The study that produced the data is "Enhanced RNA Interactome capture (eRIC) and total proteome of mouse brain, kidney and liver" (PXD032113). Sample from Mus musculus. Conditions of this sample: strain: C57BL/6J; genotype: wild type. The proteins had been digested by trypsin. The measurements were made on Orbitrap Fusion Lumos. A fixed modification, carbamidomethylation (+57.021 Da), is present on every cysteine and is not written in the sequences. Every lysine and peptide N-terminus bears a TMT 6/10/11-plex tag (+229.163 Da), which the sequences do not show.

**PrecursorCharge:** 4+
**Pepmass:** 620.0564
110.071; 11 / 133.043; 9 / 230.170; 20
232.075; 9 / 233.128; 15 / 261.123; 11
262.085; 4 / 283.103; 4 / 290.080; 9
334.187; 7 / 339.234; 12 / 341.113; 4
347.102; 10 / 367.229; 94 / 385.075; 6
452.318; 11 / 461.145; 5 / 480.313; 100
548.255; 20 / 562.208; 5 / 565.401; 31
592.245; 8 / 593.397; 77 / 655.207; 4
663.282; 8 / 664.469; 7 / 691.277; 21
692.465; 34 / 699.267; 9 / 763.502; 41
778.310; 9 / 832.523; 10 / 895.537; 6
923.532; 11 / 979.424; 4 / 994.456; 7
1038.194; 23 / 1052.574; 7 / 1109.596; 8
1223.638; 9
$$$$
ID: HIIVACEGNPYVPVHFDASV with an aluminium ion in place of three protons (+23.958 Da) (unlocalised) [90%]
Protein match: Ribonuclease pancreatic (RNASE1, P61823)
Position in protein: 131-150
Annotated peaks: y5 = 562.208, y6 +H = 699.267, y9 +VPV = 994.456, b1 +H = 367.229, b2 +I = 480.313, b3 +I = 593.397, b4 +V = 692.465, b5 +A = 763.502, b6 +C = 923.532, b7 +E = 1052.574, b8 +G = 1109.596, b9 +N = 1223.638, a1 = 339.234, a2 = 452.318, a3 = 565.401, a4 = 664.469, a6 = 895.537, internal AC = 232.075, internal PY-28 = 233.128, internal PY = 261.123, internal CE-28 = 262.085, internal CE = 290.080, internal PVH = 334.187, internal CEG = 347.102, internal CEGN = 461.145, internal PVHFD(+23.96)A = 691.277, immonium H = 110.071, immonium C(cam) = 133.043, tag ion = 230.170